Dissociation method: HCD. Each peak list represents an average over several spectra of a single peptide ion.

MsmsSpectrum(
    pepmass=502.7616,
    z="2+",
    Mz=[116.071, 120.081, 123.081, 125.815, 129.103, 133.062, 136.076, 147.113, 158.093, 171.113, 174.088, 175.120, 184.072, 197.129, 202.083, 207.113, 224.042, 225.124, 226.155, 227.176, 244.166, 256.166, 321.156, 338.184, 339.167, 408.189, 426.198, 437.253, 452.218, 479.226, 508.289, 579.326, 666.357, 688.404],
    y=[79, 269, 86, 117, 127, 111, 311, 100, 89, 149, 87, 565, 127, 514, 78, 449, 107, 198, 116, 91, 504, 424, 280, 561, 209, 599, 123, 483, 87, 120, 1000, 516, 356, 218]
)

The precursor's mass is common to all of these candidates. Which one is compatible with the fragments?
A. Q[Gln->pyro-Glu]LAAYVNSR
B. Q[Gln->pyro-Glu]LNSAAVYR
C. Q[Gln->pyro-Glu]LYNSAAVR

B, sequence Q[Gln->pyro-Glu]LNSAAVYR.

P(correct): 99%
Explained peaks:
175.120,y1+
338.184,y2+
437.253,y3+
508.289,y4+
579.326,y5+
666.357,y6+
225.124,b2+
339.167,b3+
426.198,b4+
158.093,y1-NH3+
207.113,b2-H2O+
321.156,b3-H2O+
408.189,b4-H2O+
479.226,b5-H2O+
197.129,a2+
171.113,int(AV)
174.088,int(NS-CO)
184.072,int(NS-H2O)
202.083,int(NS)
136.076,imm. Y